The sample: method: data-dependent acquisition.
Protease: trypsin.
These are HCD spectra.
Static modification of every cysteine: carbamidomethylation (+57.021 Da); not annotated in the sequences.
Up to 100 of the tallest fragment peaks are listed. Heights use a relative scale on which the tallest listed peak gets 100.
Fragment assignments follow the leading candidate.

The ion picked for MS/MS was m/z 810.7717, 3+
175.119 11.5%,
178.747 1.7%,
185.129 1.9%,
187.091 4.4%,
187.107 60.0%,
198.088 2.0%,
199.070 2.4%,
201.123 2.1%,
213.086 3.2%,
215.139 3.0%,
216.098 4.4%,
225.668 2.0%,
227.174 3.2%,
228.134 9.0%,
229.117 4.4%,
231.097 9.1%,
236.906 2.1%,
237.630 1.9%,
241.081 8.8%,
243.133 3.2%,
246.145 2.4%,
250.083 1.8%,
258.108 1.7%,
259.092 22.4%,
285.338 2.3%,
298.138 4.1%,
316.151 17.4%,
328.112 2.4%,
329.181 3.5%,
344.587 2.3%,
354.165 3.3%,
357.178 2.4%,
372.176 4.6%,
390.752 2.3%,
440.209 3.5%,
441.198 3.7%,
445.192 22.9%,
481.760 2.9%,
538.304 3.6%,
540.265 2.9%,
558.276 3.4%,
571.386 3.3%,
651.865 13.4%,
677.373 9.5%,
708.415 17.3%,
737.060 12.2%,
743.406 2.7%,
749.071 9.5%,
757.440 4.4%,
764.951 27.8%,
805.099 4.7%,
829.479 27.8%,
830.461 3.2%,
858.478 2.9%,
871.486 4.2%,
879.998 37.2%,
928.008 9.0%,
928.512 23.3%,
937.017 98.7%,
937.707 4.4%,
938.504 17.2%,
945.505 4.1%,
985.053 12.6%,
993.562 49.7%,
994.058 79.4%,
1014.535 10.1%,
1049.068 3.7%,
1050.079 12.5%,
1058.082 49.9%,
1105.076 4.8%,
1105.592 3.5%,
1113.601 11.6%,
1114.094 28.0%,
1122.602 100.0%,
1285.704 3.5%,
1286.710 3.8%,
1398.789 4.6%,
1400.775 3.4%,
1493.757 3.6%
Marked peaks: 1122.602 -> y18++, 937.017 -> y15++, 994.058 -> y16++ iso1, 187.107 -> b2, 1058.082 -> y17++, 993.562 -> y16++, 879.998 -> y14++, 1114.094 -> y18-NH3++, 764.951 -> y12++, 829.479 -> y13++, 928.512 -> y15-NH3++, 445.192 -> b4, 259.092 -> internal EE, 316.151 -> b3, 708.415 -> y11++, 651.865 -> y10++, 985.053 -> y16-NH3++, 1113.601 -> y18-H2O++, 175.119 -> y1, 677.373 -> y5, 231.097 -> internal TE, 228.134 -> internal LN, 928.008 -> y15-H2O++, 241.081 -> internal EE-H2O, 805.099 -> p-NH3+++, 372.176 -> internal EEL, 1398.789 -> y11-NH3, 216.098 -> internal NT, 229.117 -> internal VE, 871.486 -> y14-NH3++, 298.138 -> b3-H2O, 1286.710 -> y10-NH3 iso1, 1049.068 -> y17-H2O++, 538.304 -> y8++, 329.181 -> internal LNT, 1285.704 -> y10-NH3, 558.276 -> b5, 354.165 -> internal EEL-H2O, 213.086 -> internal TE-H2O, 243.133 -> internal EL, 227.174 -> internal LL, 215.139 -> internal EL-CO, 481.760 -> y7++, 540.265 -> b5-H2O, 357.178 -> internal ELN, 201.123 -> internal VE-CO, 198.088 -> internal NT-H2O, 258.108 -> internal EQ
First choice: SVEELNTELLNLLREQFNLR, probability 0.99
Modifications: none | Formula: C106H176N30O35 | Neutral mass: 2429.293 Da